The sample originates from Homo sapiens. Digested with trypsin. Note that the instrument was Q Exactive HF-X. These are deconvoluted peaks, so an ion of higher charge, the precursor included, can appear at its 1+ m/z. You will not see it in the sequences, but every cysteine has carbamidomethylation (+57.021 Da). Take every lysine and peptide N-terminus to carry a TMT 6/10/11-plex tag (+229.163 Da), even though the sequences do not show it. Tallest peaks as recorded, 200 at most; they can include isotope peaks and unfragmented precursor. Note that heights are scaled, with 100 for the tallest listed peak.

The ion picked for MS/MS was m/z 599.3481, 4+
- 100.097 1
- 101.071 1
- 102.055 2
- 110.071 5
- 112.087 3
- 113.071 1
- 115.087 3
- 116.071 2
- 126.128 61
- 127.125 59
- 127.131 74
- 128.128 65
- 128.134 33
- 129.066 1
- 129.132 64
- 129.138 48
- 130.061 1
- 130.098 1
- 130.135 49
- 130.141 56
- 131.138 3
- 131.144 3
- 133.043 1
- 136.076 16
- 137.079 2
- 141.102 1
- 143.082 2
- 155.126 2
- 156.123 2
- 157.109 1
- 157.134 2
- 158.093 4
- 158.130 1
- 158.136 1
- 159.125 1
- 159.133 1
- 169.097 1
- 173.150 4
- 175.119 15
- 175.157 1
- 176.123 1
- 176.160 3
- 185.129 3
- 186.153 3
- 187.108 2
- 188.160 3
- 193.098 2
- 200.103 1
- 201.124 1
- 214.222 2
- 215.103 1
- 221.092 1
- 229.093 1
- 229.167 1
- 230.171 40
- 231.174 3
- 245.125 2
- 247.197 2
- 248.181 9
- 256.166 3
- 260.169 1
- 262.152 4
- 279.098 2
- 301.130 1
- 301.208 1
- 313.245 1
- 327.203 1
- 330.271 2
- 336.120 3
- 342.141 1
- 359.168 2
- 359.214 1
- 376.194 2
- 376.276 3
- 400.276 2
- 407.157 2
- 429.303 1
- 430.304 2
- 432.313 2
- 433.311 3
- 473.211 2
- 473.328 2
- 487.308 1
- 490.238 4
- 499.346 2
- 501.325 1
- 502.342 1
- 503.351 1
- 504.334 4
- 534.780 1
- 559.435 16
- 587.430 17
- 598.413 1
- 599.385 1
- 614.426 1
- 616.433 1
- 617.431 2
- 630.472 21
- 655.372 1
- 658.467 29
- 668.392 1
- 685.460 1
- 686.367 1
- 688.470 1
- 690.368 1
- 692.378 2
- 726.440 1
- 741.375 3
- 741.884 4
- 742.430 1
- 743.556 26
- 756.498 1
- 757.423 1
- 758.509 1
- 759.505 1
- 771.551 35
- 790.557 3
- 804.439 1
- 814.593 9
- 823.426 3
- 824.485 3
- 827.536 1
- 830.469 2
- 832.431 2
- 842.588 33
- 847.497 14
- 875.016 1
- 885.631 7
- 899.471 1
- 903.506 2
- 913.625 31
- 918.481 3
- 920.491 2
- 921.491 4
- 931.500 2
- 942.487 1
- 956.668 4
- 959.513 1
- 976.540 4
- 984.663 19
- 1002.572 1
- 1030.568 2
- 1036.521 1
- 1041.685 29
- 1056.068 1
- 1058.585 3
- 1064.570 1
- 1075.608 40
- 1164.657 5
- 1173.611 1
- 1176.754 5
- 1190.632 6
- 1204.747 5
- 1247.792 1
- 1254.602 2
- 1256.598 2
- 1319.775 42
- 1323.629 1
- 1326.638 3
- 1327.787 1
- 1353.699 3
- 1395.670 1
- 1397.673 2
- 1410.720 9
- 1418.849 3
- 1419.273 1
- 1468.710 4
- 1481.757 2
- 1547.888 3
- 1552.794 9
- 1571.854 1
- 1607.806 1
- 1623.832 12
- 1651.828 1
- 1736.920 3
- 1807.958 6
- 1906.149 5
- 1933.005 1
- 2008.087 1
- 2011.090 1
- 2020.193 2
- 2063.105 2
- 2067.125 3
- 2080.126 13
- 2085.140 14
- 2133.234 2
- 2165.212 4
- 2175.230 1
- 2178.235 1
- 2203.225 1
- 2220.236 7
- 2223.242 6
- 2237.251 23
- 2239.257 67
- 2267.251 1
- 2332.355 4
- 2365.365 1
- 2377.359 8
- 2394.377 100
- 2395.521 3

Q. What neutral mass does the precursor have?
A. Take the m/z, subtract 1.00728, multiply what remains by 4, and you get 2393.363 Da.

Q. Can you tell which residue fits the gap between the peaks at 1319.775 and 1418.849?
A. Gap of 99.074 observed, consistent with residue mass 99.068 for valine (V).

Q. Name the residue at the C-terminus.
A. Arginine (R).

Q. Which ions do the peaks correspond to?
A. 175.119 is y1 +R; 262.152 is y2 +S; 376.194 is y3 +N; 490.238 is y4 +N; 847.497 is y5 +K; 976.540 is y6 +E; 1075.608 is y7 +V; 1190.632 is y8 +D; 1353.699 is y9 +Y; 1410.720 is y10 +G; 1481.757 is y11 +A; 741.375 is y11(2+); 1552.794 is y12 +A; 1623.832 is y13 +A; 1736.920 is y14 +L; 1807.958 is y15 +A; 587.430 is b1 +K; 658.467 is b2 +A; 771.551 is b3 +L; 842.588 is b4 +A; 913.625 is b5 +A; 984.663 is b6 +A; 1041.685 is b7 +G; 1204.747 is b8 +Y; 1319.775 is b9 +D; 1418.849 is b10 +V; 1547.888 is b11 +E; 2133.234 is b14 +KNN; 157.109 is y1-18; 158.093 is y1-17; 245.125 is y2-17; 359.168 is y3-17; 473.211 is y4-17; 830.469 is y5-17; 959.513 is y6-17; 1058.585 is y7-17; 1173.611 is y8-17; 2203.225 is b15-17; 559.435 is a1; 630.472 is a2; 743.556 is a3; 814.593 is a4; 885.631 is a5; 956.668 is a6; 1176.754 is a8; 2394.377 is prec; 101.071 is internal-AG-28; 115.087 is internal-AA-28; 129.066 is internal-AG; 143.082 is internal-AA; 157.134 is internal-AL-28; 185.129 is internal-AL; 187.108 is internal-DV-28; 193.098 is internal-GY-28; 200.103 is internal-AAG; 215.103 is internal-DV; 221.092 is internal-GY; 229.093 is internal-NN; 256.166 is internal-ALA; 279.098 is internal-YD; 327.203 is internal-ALAA; 336.120 is internal-GYD; 407.157 is internal-AGYD; 487.308 is internal-EK; 102.055 is E immonium; 112.087 is R-17 immonium; 136.076 is Y immonium; 230.171 is intact tag; 126.128 is reporter; 127.125 is reporter; 127.131 is reporter; 128.128 is reporter; 128.134 is reporter; 129.132 is reporter; 129.138 is reporter; 130.135 is reporter; 130.141 is reporter; 131.138 is reporter; 131.144 is reporter; 137.079 is Y immonium+i; 176.123 is y1+i; 231.174 is intact tag+i

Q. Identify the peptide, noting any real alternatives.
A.
  KALAAAGYDVEKNNSR (99%)

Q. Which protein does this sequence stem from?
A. Histone H1.4 (H1-4, P10412), residues 64 to 79 (not unique: other genes encoding it, 4).

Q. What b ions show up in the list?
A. b1, b2, b3, b4, b5, b6, b7, b8, b9, b10, b11 and b14.

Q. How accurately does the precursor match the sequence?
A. A theoretical m/z of 599.3482 puts the error at -0.1 ppm.

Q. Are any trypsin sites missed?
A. Number missed: 2, directly after K1 and K12.